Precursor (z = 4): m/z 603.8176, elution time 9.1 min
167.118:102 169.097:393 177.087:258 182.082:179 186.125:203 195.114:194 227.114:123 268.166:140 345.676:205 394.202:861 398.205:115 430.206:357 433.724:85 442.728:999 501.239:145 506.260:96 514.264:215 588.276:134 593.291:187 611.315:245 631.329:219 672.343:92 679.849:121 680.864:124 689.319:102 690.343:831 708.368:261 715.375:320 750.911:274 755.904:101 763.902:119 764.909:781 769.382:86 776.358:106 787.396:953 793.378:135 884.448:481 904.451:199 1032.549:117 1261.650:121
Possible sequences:
* SRADASTSKKTGAPAVPPPSGSGKSA, 0.99
Mods: none | Mass error: +0.3 ppm | Intensity explained: 85% | Bonds covered: 15 of 25 | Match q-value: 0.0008 | Protein match: Large ribosomal subunit protein bL17 (rplQ, A0A0K2GAN0) | Position in protein: 117-142 | Organism: Nitrospira moscoviensis | Peptide ends: one end was not made by the enzyme
Marked peaks:
- internal-PP-CO, 167.118
- internal-AP, 169.097
- y2, 177.087
- internal-GK, 186.125
- internal-PP, 195.114
- b2-NH3, 227.114
- internal-PAV, 268.166
- y8++, 345.676
- y9++, 394.202
- b4, 430.206
- y10-H2O++, 433.724
- y10++, 442.728
- b5, 501.239
- y6, 506.260
- internal-PSGSGK, 514.264
- b6, 588.276
- y7, 593.291
- b13++, 631.329
- b7, 689.319
- y8, 690.343
- b15++, 715.375
- b16-H2O++, 755.904
- b16++, 764.909
- y9-H2O, 769.382
- b8, 776.358
- y9, 787.396
- y10, 884.448
- b9, 904.451
- b10, 1032.549
- b13, 1261.650

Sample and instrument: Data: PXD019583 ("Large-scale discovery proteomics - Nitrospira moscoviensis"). The sample was obtained from Nitrospira moscoviensis. Soluble proteins: bead/sonication lysis, TCA precipitation, urea, DTT/IAM, trypsin, high pH RP fractionation (8 fractions). Membranes: French press, ultracentrifugation, DDM solubilisation, LysC/trypsin/chymotrypsin digests, Oasis HLB. Nano-LC DDA on Q Exactive Plus, duplicate injections. Conditions of this sample: strain: M-1; genome: NZ_CP011801.1; material: cells; medium: NOB mineral salts medium with nitrite; setting: membrane bioreactor, steady state; extract: membrane protein fraction (DDM solubilised). Protein cleavage by chymotrypsin.